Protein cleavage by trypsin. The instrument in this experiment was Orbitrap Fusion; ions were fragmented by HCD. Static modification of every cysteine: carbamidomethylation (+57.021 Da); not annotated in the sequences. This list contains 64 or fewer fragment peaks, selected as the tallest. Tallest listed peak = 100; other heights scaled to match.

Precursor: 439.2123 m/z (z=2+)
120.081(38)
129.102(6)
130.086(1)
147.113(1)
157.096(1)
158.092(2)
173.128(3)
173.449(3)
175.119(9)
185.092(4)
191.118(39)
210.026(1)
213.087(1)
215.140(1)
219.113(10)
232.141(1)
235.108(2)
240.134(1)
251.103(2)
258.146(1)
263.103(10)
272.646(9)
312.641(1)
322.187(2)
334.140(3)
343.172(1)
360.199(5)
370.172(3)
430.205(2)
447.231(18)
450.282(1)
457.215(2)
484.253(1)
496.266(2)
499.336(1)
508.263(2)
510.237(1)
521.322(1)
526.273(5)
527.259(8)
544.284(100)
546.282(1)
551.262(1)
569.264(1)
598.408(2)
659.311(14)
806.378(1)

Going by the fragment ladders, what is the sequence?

For the precursor at m/z 439.2123 in charge state 2+, the neutral mass is 876.410 Da.

y series | from C-terminus | start H2O + H+ (19.018):
y1 175.119: +156.101 = R
y3 360.199: +185.080 = possibly A + N, or G + Q (order not shown)
y4 447.231: +87.032 = S
y5 544.284: +97.053 = P
y6 659.311: +115.027 = D
y7 806.378: +147.067 = F
What is left from the last y ion to MH+: 71.04 = A

Starting from a proton (1.007), the b series reads from the N-terminus:
b2 219.113: +218.106 = possibly A + F (order not shown)
b3 334.140: +115.027 = D

The steps fix AFDPS[185.080]R, where a mass stands for residues that they leave open.

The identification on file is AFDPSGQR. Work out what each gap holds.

The gap of 185.080 is GQ, calculated 185.080.
Whole peptide: calculated 876.409 Da, measured 876.410.

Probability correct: 0.99
Annotated peaks: immonium F = 120.081, int(PS-28) = 157.096, y1-17 = 158.092, y1 = 175.119, int(PS) = 185.092, a2 = 191.118, int(DP) = 213.087, b2 = 219.113, int(FD-28) = 235.108, int(FD) = 263.103, y5^2 = 272.646, b3 = 334.140, y3-17 = 343.172, y3 = 360.199, int(PSGQ) = 370.172, precursor-18^2 = 430.205, y4 = 447.231, y5-18 = 526.273, y5-17 = 527.259, y5 = 544.284, y6 = 659.311, y7 = 806.378